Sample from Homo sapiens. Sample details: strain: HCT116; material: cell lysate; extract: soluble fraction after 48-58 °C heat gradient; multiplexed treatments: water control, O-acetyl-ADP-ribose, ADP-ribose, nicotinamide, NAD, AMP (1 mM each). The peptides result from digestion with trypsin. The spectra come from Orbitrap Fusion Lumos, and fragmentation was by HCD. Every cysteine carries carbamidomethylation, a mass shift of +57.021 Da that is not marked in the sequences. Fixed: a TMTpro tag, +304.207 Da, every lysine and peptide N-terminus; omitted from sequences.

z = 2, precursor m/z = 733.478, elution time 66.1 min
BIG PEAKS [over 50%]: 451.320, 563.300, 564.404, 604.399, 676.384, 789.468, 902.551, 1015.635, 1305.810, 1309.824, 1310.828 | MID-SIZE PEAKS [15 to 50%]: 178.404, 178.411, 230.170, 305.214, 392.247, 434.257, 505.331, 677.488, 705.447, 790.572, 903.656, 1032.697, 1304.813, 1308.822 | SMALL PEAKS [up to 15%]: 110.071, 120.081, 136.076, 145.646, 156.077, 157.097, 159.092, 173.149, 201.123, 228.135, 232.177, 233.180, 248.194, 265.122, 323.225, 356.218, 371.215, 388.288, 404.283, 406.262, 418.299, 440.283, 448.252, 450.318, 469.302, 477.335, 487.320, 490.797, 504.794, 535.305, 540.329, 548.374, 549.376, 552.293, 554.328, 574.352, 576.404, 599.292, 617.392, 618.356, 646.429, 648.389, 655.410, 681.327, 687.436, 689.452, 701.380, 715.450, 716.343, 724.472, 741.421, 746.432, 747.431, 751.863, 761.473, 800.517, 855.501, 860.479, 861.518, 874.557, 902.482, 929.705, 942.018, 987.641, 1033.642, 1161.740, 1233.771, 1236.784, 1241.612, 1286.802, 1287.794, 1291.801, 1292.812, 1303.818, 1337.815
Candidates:
1. EEILLIK: 0.65
2. EELLLLK: 0.30
Annotation for the first candidate: 305.214: whole tag | 356.218: int(EIL) | 406.262: a1+ | 434.257: b1+ | 451.320: y1+ | 469.302: int(EILL) | 535.305: a2+ | 563.300: b2+ | 564.404: y2+ | 648.389: a3+ | 676.384: b3+ | 677.488: y3+ | 724.472: parent-H2O++ | 761.473: a4+ | 789.468: b4+ | 790.572: y4+ | 874.557: a5+ | 902.551: b5+ | 903.656: y5+ | 987.641: a6+ | 1015.635: b6+ | 1032.697: y6+